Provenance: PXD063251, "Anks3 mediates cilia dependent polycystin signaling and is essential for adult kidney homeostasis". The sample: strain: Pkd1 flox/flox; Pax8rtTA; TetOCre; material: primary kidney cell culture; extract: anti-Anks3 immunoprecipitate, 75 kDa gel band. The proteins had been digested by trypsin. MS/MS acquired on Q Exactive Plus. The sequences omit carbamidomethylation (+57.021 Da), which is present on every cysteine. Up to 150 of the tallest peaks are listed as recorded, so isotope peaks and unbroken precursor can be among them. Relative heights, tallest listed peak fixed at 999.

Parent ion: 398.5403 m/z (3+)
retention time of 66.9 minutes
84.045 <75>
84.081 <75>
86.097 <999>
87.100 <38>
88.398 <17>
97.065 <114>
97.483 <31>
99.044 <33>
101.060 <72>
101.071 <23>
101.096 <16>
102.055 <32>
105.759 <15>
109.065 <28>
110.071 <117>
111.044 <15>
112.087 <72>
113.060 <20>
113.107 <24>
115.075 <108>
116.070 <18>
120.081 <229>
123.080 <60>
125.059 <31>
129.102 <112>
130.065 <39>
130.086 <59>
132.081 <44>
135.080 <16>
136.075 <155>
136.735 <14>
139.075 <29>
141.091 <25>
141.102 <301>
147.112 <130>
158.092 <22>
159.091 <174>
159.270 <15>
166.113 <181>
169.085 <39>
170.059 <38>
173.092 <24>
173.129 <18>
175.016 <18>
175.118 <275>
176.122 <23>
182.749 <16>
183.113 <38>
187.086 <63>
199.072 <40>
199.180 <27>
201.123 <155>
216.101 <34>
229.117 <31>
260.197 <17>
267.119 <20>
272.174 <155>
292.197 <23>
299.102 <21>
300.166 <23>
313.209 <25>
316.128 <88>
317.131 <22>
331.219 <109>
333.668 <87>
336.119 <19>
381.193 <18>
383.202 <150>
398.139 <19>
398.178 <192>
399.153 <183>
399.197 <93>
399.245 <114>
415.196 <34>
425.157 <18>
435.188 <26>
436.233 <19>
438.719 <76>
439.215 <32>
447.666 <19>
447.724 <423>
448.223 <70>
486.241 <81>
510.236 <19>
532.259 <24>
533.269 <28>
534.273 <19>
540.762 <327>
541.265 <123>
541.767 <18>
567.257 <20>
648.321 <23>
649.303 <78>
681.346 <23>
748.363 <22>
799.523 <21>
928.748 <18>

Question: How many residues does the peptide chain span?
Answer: 9 residues.

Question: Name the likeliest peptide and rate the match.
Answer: LWEVYGDRR, probability 0.99

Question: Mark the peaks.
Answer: imm(L/I) at 86.10, y7^2+ at 447.72, y8^2+ at 540.76, y1 at 175.12, y2^2+ at 166.11, imm(W) at 159.09, imm(Y) at 136.08, a2 at 272.17, int. EV-28 at 201.12, y6^2+ at 383.20, y8^2+ isotope at 541.27, y2 at 331.22, int. WE at 316.13, y5^2+ at 333.67, y4-17 at 486.24, y5-17 at 649.30, y7-18^2+ at 438.72, imm(E-18) at 84.05, imm(R-17) at 112.09, y7^2+ isotope at 448.22, imm(L/I) isotope at 87.10, int. WEV at 415.20, imm(E) at 102.06, int. EV at 229.12, int. VYGD at 435.19, y2-18 at 313.21, y5-18 at 648.32, b2 at 300.17, y1 isotope at 176.12, y1-17 at 158.09, int. WE isotope at 317.13, b6 at 748.36, int. YGD at 336.12, y8^2+ 2nd isotope at 541.77

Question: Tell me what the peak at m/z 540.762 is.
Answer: m/z 540.762 is due to y8^2+, that is, the last 8 residues (WEVYGDRR), charge 2+.

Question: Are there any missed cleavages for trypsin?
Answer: 1, located after R8.

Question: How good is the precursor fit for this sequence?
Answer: Error in ppm: +0.1 (calculated m/z 398.5402).

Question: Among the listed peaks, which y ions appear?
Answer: y1, y2, y5, y6, y7 and y8.